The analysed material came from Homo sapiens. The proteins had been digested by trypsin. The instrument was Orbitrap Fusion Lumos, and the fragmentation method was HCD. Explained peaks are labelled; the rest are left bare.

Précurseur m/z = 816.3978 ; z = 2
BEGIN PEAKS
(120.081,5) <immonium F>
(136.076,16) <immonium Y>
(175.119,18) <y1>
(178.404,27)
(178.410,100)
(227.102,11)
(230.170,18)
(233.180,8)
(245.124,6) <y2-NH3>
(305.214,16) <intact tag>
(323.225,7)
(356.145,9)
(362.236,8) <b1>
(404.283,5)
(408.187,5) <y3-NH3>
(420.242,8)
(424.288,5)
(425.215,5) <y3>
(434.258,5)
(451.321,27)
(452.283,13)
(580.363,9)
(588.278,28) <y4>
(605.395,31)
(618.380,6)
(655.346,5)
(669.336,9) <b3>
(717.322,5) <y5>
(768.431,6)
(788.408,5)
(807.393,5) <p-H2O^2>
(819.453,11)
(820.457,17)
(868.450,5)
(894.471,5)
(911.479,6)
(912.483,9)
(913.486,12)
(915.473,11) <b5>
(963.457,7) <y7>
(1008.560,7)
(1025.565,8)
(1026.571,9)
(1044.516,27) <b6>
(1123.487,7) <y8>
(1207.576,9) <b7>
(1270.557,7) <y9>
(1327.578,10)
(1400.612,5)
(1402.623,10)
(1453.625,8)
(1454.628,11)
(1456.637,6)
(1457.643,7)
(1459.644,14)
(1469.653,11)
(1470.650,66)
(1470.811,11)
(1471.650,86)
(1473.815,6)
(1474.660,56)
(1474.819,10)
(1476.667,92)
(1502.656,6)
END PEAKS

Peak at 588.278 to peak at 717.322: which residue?
The step is 129.044; glutamate (E) has residue mass 129.043 and matches it.

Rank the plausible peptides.
[+304.2071]-GFC[+57.0215]FVEYYSR (confident)